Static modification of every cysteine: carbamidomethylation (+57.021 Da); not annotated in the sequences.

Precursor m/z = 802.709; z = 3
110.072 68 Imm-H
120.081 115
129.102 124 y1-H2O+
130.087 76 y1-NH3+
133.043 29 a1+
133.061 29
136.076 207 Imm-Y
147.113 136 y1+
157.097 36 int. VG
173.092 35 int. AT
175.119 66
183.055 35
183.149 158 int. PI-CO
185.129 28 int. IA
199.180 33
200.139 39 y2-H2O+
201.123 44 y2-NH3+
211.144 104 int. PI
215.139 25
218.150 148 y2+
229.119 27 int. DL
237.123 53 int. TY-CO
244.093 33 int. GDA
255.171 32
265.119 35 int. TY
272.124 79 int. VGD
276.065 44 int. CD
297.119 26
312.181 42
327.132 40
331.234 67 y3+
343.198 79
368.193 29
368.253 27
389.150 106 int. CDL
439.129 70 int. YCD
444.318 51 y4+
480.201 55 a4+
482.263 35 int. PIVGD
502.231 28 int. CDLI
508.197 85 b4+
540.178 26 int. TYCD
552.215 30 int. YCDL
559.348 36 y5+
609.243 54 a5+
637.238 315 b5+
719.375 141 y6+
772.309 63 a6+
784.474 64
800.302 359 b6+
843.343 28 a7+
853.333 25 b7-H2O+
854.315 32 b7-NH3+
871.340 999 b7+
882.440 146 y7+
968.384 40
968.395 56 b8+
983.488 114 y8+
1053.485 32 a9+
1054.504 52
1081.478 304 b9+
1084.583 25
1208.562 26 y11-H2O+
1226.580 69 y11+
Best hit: CLN[Ammonia-loss]HEYAPIVGDATYCDLIAK (likely, 70%)

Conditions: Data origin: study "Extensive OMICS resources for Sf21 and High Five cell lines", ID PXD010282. Organisms in this study: Spodoptera frugiperda and Trichoplusia ni. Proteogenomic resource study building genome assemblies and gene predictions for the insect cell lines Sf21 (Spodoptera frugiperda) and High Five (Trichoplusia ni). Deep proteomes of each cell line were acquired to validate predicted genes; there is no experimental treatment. Conditions of this sample: strain: Sf21; material: cells; extract: tryptic peptides, high pH reversed-phase prefractionated; method: MaxQuant Andromeda peak list, HCD FTMS. Proteins were cut into peptides with trypsin. Note that fragments of known charge are reported as if singly charged.